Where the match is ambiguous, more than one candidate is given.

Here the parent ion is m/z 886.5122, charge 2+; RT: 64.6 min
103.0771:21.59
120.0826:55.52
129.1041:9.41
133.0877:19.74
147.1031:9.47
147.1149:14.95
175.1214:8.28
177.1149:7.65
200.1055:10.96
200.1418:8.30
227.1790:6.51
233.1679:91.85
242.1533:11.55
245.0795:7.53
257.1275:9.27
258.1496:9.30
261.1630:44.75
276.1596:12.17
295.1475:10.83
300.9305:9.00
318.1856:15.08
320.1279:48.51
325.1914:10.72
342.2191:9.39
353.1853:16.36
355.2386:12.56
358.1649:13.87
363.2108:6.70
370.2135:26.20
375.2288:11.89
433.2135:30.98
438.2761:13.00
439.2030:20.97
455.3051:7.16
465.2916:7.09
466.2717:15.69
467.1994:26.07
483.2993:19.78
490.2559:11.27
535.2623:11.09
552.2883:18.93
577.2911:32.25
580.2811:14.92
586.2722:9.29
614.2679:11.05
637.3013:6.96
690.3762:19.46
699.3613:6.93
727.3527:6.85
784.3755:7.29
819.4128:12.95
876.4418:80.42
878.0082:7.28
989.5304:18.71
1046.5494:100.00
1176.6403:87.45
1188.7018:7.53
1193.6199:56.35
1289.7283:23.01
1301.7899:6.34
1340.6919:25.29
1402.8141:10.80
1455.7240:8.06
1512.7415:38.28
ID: QAGLIIPVVISVYEDR [good]
Modified residues: none; Chemical formula: C81H134N20O24; Monoisotopic mass: 1770.9880 Da; Precursor mass error: +12.3 ppm; Bonds covered: 6 of 15; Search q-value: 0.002; Observed mass: 1771.010 Da
Assigned peaks:
175.1214 y1
200.1055 b2
257.1275 b3
342.2191 a4
353.1853 b4-NH3
370.2135 b4
455.3051 a5
465.2916 b5-H2O
466.2717 b5-NH3
483.2993 b5
878.0082 prec-NH3++
1176.6403 y10
1289.7283 y11
1402.8141 y12

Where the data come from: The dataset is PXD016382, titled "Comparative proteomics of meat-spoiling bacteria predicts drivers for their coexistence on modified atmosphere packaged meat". Recorded for this sample: material: bacterial cells; medium: meat simulation medium; time: exponential growth phase. Proteolytic enzyme: trypsin. The fragmentation method was HCD, and the measurements were made on Q Exactive HF-X.